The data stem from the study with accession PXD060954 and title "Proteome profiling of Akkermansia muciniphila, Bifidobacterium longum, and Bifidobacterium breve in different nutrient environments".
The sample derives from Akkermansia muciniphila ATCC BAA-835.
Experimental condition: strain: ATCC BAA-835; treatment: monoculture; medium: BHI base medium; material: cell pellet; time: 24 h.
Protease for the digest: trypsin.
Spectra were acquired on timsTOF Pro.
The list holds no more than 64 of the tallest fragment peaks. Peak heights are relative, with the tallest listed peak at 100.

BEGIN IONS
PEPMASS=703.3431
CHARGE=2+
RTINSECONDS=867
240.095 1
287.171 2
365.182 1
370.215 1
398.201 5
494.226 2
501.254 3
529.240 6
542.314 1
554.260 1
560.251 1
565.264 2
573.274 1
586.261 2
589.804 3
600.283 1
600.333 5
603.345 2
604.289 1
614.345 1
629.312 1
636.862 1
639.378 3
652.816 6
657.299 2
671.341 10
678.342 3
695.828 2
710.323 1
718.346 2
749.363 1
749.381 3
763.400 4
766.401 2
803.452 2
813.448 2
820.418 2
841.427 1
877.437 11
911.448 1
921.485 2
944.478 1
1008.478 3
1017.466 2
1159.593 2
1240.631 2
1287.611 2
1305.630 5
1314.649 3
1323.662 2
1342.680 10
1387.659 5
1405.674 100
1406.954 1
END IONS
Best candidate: TPAQMGAALAEAM(ox)K
ID confidence: very strong, 99%
Modified residues: oxidation on M13
Elemental formula: C58H100N16O20S2
Calculated monoisotopic mass: 1404.6741 Da
Mass error: -1.8 ppm
Share of listed intensity explained: 68%
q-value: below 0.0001
Protein: Succinate--CoA ligase [ADP-forming] subunit alpha (sucD, B2UMH4)
Protein positions: 278-291
Protein's organism: Akkermansia muciniphila
Precursor neutral mass: 1404.672 Da
Residues whose order the peaks leave open: A3-Q4, A12-K14
Marked peaks: 365.18: y3, 398.20: b4, 494.23: y4, 529.24: b5, 565.26: y5, 586.26: b6, 604.29: y12++, 614.35: y6-CH4SO, 652.82: y13++, 657.30: b7, 671.34: precursor-CH4SO++, 678.34: y6, 710.32: b8-H2O, 749.38: y7, 820.42: y8, 877.44: y9, 944.48: y10-CH4SO, 1008.48: y10, 1240.63: y13-CH4SO, 1405.67: precursor